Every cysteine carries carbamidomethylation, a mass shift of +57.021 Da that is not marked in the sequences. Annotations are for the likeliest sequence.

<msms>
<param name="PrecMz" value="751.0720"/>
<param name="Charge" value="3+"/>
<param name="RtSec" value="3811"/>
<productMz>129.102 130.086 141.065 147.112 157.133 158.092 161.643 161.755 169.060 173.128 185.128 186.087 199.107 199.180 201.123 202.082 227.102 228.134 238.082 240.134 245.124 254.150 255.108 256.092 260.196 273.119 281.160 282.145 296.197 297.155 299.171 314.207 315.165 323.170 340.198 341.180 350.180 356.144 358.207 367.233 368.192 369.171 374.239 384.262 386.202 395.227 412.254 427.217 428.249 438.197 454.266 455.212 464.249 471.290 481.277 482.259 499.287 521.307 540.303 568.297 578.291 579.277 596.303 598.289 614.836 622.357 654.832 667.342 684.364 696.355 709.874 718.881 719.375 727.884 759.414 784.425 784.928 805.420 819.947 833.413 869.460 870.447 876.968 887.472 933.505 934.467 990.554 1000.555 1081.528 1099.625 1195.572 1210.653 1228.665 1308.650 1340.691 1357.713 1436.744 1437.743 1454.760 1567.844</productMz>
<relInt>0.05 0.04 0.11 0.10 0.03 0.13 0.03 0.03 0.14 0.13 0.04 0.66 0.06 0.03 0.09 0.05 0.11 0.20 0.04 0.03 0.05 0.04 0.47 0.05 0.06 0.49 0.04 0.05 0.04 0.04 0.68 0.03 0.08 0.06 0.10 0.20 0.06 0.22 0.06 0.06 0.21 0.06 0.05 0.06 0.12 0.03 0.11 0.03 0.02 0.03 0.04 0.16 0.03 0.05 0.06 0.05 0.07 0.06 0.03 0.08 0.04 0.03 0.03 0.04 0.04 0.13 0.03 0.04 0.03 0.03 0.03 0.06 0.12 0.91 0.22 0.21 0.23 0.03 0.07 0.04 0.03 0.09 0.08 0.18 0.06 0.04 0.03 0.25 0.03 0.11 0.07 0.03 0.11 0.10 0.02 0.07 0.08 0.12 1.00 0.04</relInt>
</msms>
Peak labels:
ion	m/z
y1+	147.112
y2+	260.196
y3+	374.239
y4+	521.307
y5+	622.357
y6+	759.414
y7+	887.472
y8+	1000.555
y9+	1099.625
y10+	1228.665
y10++	614.836
y11+	1357.713
y12+	1454.760
y12++	727.884
y13+	1567.844
y13++	784.425
y14++	819.947
y15++	876.968
y16++	933.505
b2+	186.087
b3+	273.119
b4+	386.202
b5+	499.287
b7+	684.364
y1-H2O+	129.102
y1-NH3+	130.086
y7-H2O+	869.460
y7-NH3+	870.447
y10-H2O+	1210.653
y11-NH3+	1340.691
y12-H2O+	1436.744
y12-NH3+	1437.743
y12-H2O++	718.881
y12-NH3++	719.375
b2-NH3+	169.060
b3-H2O+	255.108
b3-NH3+	256.092
b4-H2O+	368.192
b5-H2O+	481.277
b5-NH3+	482.259
b6-NH3+	596.303
b7-NH3+	667.342
a2+	158.092
a3+	245.124
a4+	358.207
a5+	471.290
internal-AL-CO	157.133
internal-SL-CO	173.128
internal-AL	185.128
internal-PE-CO	199.107
internal-SL	201.123
internal-NS	202.082
internal-PE	227.102
internal-LN	228.134
internal-SLL-H2O	296.197
internal-NSL-H2O	297.155
internal-LNA	299.171
internal-SLL	314.207
internal-NSL	315.165
internal-PEE	356.144
internal-LLNA	412.254
internal-NSLL	428.249
internal-PEEV	455.212
internal-PEEVI	568.297
internal-PEEVIQ	696.355
y13++ iso1	784.928
Suggested sequence: ANSLLNALPEEVIQHTFNLK
Confidence: secure
Molecular formula: C101H163N27O31; Monoisotopic mass: 2250.2008 Da; Precursor mass error: -3.0 ppm; Matched intensity: 85%; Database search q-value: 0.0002; Precursor neutral mass: 2250.194 Da; Peptide ends: one end was not made by the enzyme; Order not fixed by the main ion series: A1-N2

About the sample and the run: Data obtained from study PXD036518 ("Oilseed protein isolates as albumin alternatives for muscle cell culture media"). Alkaline extraction (pH 12.5), acid precipitation (pH 4.5), resolubilization at pH 7.2, 3 kDa ultrafiltration; DTT/IAA, S-trap trypsin digestion; nanoLC C18 100-min gradient, Orbitrap Exploris 480 DDA. Recorded for this sample: organism: Glycine max; material: soybean protein isolate; extract: alkaline extraction, acid precipitation, soluble at pH 7.2, ultrafiltration 3 kDa. Protein cleavage by trypsin. Fragment spectra were generated by HCD and measured on Orbitrap Exploris 480.